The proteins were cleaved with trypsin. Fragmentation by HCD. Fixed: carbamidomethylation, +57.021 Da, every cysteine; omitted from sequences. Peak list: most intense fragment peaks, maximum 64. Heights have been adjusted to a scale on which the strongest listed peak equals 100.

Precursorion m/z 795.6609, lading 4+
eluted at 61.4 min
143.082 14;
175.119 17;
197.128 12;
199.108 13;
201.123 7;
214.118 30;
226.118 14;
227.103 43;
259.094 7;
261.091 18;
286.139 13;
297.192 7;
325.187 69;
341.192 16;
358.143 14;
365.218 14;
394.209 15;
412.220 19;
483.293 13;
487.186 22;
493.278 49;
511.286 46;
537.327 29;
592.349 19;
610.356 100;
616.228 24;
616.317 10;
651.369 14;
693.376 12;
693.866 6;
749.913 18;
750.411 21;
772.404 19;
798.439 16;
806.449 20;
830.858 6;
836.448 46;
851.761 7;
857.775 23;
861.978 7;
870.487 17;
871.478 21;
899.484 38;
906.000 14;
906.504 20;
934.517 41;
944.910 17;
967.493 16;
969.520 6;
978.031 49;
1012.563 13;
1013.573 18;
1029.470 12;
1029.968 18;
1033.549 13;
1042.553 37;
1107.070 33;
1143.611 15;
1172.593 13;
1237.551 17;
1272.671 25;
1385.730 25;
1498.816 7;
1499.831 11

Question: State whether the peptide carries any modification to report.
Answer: The answer is no.

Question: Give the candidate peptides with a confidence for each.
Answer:
#1 PVQSVVPEMEESGAQLLLEMLTFNPHKR - 99%

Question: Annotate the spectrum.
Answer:
y1 175.119
y4 537.327
y5 651.369
y6 798.439
y7 899.484
y8 1012.563
y9 1143.611
y10 1272.671
y11 1385.730
y11^2+ 693.376
y12 1498.816
y12^2+ 749.913
y13^2+ 806.449
y14^2+ 870.487
y15^2+ 906.000
y16^2+ 934.517
y17^2+ 978.031
y18^2+ 1042.553
y19^2+ 1107.070
y20^2+ 1172.593
b2 197.128
b3 325.187
b4 412.220
b5 511.286
b6 610.356
b8 836.448
b9 967.493
y14-NH3^2+ 861.978
y17-NH3^2+ 969.520
y18-H2O^2+ 1033.549
b4-H2O 394.209
b5-H2O 493.278
b6-H2O 592.349
a3 297.192
a5 483.293
internal-PE-CO 199.108
internal-PE 227.103
internal-EE 259.094
internal-EM 261.091
internal-PEM 358.143
internal-PEME 487.186
internal-PEMEE 616.228
y12^2+ isotope 750.411
y15^2+ isotope 906.504
y12 isotope 1499.831

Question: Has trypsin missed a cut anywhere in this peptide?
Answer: Number missed: 1, directly after K27.

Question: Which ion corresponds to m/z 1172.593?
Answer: The peak at m/z 1172.593 is y20^2+: the last 20 residues (MEESGAQLLLEMLTFNPHKR), charge 2+.